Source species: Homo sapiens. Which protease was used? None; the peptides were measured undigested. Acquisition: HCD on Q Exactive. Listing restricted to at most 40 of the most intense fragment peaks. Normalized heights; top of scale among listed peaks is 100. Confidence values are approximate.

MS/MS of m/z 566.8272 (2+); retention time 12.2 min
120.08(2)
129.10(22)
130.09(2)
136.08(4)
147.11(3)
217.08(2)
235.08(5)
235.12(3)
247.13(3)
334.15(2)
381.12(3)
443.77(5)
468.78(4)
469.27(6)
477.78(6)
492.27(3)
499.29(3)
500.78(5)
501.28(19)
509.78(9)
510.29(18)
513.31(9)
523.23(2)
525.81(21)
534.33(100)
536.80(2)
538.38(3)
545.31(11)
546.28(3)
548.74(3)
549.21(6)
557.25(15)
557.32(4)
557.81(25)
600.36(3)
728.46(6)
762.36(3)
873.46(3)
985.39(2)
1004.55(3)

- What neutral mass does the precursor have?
  1131.640 Da, found by subtracting 1.00728 from the m/z and multiplying the difference by 2.

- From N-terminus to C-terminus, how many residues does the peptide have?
  10 residues.

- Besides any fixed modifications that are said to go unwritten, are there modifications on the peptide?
  No modifications to list.

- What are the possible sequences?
    KPRAFKGTDL, 0.99

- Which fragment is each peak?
  y2 (247.13); y9 (1004.55); b5 (600.36); b6 (728.46); b8^2 (443.77); b9^2 (501.28); b9-18^2 (492.27); F immonium (120.08)